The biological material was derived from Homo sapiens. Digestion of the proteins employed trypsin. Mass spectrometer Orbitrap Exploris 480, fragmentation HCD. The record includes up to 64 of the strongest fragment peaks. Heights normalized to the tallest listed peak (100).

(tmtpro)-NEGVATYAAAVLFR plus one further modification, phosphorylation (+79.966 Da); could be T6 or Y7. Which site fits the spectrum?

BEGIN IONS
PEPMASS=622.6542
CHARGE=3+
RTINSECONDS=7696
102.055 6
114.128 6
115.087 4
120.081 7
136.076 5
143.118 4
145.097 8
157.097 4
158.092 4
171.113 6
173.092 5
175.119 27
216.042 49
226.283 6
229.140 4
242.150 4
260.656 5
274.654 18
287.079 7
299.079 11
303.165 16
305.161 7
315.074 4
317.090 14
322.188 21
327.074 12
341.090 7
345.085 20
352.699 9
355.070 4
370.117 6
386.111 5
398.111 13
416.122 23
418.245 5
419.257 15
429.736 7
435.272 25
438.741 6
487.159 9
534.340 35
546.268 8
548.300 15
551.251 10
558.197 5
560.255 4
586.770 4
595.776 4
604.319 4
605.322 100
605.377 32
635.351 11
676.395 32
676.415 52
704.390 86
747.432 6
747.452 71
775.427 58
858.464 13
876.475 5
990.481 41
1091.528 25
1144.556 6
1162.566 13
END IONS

Result: site Y7, (tmtpro)-NEGVATY(ph)AAAVLFR. ion(s): b6 at 876.475 and y8 at 990.481 | fits: Y7 | does not fit: T6.

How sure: 99%
Annotated peaks: [(102.055, "immonium E"), (120.081, "immonium F"), (136.076, "immonium Y"), (143.118, "int VA-CO"), (145.097, "int AT-CO"), (157.097, "int GV"), (158.092, "y1-NH3"), (171.113, "int VA"), (173.092, "int AT"), (175.119, "y1"), (216.042, "immonium Y(ph)"), (242.150, "int AAV"), (287.079, "int Y(ph)A-CO"), (305.161, "y2-NH3"), (315.074, "int Y(ph)A"), (317.090, "int TY(ph)-CO"), (322.188, "y2"), (327.074, "int TY(ph)-H2O"), (345.085, "int TY(ph)"), (386.111, "int Y(ph)AA"), (398.111, "int ATY(ph)-H2O"), (416.122, "int ATY(ph)"), (418.245, "y3-NH3"), (419.257, "b1"), (435.272, "y3"), (487.159, "int ATY(ph)A"), (534.340, "y4"), (546.268, "y9^2+"), (548.300, "b2"), (605.322, "b3"), (605.377, "y5"), (676.395, "a4"), (676.415, "y6"), (704.390, "b4"), (747.432, "a5"), (747.452, "y7"), (775.427, "b5"), (858.464, "b6-H2O"), (876.475, "b6"), (990.481, "y8"), (1091.528, "y9"), (1144.556, "y10-H2O"), (1162.566, "y10")]